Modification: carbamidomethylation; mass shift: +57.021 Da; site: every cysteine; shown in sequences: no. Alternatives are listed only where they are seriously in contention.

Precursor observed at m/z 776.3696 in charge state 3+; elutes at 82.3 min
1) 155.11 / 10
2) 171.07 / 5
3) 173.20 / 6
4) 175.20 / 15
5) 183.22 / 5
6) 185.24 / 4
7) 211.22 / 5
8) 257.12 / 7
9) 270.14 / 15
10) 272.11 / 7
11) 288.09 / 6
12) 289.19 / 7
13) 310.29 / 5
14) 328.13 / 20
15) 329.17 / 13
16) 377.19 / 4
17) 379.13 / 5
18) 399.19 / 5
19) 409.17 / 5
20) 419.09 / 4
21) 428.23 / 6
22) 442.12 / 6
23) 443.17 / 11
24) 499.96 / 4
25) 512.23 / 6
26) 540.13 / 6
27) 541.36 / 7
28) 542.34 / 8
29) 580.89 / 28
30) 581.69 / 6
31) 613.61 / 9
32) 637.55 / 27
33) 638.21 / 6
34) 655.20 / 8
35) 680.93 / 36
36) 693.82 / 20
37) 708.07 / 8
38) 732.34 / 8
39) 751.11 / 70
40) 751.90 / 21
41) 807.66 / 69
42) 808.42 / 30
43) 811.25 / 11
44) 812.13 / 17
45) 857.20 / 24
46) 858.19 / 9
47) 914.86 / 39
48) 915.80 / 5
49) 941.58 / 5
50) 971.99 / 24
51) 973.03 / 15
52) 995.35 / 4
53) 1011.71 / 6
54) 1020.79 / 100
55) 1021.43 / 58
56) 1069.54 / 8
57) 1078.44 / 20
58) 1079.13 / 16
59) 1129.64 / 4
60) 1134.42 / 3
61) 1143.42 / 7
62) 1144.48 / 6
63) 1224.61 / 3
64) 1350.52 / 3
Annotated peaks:
y1 +R: 175.20
y2 +N: 289.19
y9++: 580.89
y10++ +I: 637.55
y11++ +L: 693.82
y12++ +N: 751.11
y13++ +I: 807.66
y14++ +V: 857.20
y15++ +D: 914.86
y16++ +D: 971.99
y17++ +P: 1020.79
y17+++: 680.93
y18++ +D: 1078.44
b2 +AT: 173.20
b3 +D: 288.09
b9: 941.58
y2-NH3: 272.11
y9-NH3: 1143.42
b2-H2O: 155.11
b3-H2O: 270.14
y9-NH3 isotope: 1144.48
Peptide: ATDPDDVINLIPACEREENR
Confidence in the match: 99%
Mods: only the fixed ones
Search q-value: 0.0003
Protein's organism: Danio rerio
Observed mass: 2326.087 Da
Residues whose order the peaks leave open: A1-T2, P12-E18

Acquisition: Sample species: Danio rerio. The sample: material: extracellular vesicles. The proteins were cleaved with trypsin. Acquisition: HCD on LTQ Orbitrap. The fragment scans are low resolution (about ±0.5 m/z).